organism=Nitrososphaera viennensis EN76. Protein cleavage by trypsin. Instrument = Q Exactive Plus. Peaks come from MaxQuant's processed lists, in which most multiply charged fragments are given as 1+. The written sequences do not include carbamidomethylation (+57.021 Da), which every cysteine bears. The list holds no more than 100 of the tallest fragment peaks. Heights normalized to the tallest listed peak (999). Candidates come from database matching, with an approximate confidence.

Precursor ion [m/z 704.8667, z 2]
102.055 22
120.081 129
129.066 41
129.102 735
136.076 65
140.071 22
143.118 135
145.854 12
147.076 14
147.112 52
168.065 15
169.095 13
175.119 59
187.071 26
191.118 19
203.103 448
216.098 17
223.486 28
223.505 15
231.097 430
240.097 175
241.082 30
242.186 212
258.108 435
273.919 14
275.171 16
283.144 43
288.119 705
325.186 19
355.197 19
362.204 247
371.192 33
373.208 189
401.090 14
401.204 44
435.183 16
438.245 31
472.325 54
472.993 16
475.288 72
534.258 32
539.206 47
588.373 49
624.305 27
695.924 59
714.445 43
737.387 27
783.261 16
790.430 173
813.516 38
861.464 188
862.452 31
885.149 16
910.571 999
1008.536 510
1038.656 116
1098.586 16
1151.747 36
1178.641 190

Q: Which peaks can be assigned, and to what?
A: 102.055: immonium E, 120.081: immonium F, 129.102: y1-18, 147.112: y1, 187.071: int. EG, 203.103: a2, 216.098: int. SQ, 231.097: b2, 275.171: y2, 288.119: b3, 362.204: y3, 373.208: a4, 401.204: b4, 475.288: y4, 588.373: y5, 790.430: y7, 861.464: y8, 1008.536: y9, 1178.641: y11

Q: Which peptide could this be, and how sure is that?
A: TEGIFASDLISQK
Estimated confidence: high, 99%

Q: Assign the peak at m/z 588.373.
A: The annotation at m/z 588.373 is y5, which stands for the last 5 residues (LISQK), charge 1+.

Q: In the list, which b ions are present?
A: b2, b3 and b4.